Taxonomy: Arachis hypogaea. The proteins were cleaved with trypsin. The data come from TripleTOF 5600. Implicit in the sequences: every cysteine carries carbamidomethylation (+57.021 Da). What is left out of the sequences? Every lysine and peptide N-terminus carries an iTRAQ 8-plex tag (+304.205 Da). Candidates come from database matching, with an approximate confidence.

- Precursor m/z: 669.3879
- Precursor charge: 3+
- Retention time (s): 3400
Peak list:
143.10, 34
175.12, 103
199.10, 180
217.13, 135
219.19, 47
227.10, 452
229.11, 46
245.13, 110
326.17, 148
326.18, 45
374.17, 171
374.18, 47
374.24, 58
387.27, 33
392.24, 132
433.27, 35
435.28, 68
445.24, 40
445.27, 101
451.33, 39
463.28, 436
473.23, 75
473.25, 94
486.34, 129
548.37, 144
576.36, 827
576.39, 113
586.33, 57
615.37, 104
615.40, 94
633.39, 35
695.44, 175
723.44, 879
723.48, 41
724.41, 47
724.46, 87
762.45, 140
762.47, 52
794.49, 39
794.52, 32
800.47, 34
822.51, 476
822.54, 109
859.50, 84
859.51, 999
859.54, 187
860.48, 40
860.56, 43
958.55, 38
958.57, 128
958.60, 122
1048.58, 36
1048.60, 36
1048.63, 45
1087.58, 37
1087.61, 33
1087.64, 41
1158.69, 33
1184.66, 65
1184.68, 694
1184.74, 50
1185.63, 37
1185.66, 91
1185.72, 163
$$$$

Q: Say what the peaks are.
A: 175.12 [y1]; 217.13 [int. PF-CO]; 227.10 [int. PE]; 245.13 [int. PF]; 326.17 [int. VPE]; 374.17 [int. PFE]; 387.27 [y3]; 392.24 [b1]; 435.28 [a2]; 445.27 [b2-H2O]; 463.28 [b2]; 486.34 [y4]; 548.37 [a3]; 576.36 [b3]; 695.44 [a4]; 723.44 [b4]; 762.45 [y6]; 822.51 [b5]; 859.50 [y7]; 958.57 [y8]; 1048.60 [b7]; 1087.61 [y9]; 1184.66 [y10]

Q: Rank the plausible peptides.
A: SALFVPEVPFEVLVR 0.99

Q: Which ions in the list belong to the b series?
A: b1, b2, b3, b4, b5 and b7.